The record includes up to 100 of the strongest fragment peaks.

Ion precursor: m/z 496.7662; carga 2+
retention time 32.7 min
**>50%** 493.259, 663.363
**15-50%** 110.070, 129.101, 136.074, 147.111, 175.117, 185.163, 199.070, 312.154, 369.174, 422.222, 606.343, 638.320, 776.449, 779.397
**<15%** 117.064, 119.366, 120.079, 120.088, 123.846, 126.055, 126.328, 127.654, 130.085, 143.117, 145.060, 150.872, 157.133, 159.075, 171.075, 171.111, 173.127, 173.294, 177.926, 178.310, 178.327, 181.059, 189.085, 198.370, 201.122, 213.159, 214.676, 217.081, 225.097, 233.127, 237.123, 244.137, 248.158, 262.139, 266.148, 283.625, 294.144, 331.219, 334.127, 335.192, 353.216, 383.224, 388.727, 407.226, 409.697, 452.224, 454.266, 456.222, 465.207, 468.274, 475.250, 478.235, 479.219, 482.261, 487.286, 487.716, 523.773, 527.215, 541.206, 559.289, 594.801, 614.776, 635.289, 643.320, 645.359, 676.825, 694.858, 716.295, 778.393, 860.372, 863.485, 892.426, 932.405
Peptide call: ESLGLASSTK
Reliability: 99%
Elemental formula: C41H73N11O17
Theoretical neutral mass: 991.5186 Da
Cleavages seen: 9 of 9
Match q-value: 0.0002
Measured neutral mass: 991.518 Da
Order taken from the database: none
Assignments: 129.101: y1-18 | 130.085: y1-17 | 143.117: int LG-28 | 147.111: y1 | 159.075: int AS | 171.111: int LG | 173.127: int SL-28 | 189.085: a2 | 199.070: b2-18 | 201.122: int SL | 217.081: b2 | 248.158: y2 | 312.154: b3-18 | 335.192: y3 | 369.174: b4-18 | 388.727: y8^2 | 422.222: y4 | 475.250: y5-18 | 482.261: b5-18 | 493.259: y5 | 606.343: y6 | 645.359: y7-18 | 663.363: y7 | 776.449: y8 | 863.485: y9

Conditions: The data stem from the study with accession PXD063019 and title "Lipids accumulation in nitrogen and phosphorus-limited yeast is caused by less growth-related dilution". Species in the dataset: Yarrowia lipolytica and Rhodotorula toruloides. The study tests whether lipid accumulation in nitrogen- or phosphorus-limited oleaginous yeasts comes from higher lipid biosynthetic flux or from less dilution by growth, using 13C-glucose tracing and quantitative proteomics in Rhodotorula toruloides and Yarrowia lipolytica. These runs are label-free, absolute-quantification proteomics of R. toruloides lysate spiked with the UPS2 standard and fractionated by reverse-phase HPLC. Cryomilled cells lysed in SDS, reduced, NEM-alkylated, methanol-chloroform precipitated, UPS2 spiked, LysC/trypsin digested, medium-pH reverse-phase fractionated into 24 fractions; label-free DDA on nLC-1200 with Orbitrap Fusion Lumos, 90-min gradient. Sample conditions: strain: IFO0880; material: cells; method: label-free data-dependent acquisition, Orbitrap Fusion Lumos. Protease used: trypsin. The method of fragmentation was HCD.